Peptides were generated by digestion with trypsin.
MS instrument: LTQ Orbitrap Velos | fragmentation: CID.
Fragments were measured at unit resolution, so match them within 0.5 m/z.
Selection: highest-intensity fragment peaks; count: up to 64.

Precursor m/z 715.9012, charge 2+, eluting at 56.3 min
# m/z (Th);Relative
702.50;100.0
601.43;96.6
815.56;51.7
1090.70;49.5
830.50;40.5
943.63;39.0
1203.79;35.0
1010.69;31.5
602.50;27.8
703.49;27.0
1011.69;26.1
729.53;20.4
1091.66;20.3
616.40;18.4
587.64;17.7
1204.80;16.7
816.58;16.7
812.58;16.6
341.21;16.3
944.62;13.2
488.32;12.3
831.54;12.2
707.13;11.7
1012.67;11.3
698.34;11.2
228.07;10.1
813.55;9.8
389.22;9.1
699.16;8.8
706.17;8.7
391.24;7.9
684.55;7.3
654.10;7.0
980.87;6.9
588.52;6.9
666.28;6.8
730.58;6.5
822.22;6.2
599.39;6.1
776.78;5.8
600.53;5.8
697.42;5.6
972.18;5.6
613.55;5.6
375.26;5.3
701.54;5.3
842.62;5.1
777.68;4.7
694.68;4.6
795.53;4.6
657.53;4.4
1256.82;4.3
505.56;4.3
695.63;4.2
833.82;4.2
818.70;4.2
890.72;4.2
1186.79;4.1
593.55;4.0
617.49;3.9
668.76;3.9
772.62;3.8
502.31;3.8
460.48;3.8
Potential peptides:
1. VQIFQITPESIR (secure)
Elemental formula: C65H107N17O19; Mass error: -3.5 ppm; Stretches of unproven order: V1-Q2, P8-E9, S10-I11
What each peak is:
* 341.21 = b3
* 375.26 = y3
* 460.48 = a4
* 488.32 = b4
* 599.39 = b5-NH3
* 601.43 = y5
* 602.50 = y5 isotope
* 616.40 = b5
* 617.49 = b5 isotope
* 684.55 = y6-H2O
* 701.54 = a6
* 702.50 = y6
* 703.49 = y6 isotope
* 707.13 = precursor-H2O^2+
* 729.53 = b6
* 730.58 = b6 isotope
* 812.58 = b7-H2O
* 815.56 = y7
* 816.58 = y7 isotope
* 830.50 = b7
* 831.54 = b7 isotope
* 943.63 = y8
* 944.62 = y8 isotope
* 1090.70 = y9
* 1091.66 = y9 isotope
* 1186.79 = y10-NH3
* 1203.79 = y10
* 1204.80 = y10 isotope
* 1256.82 = b11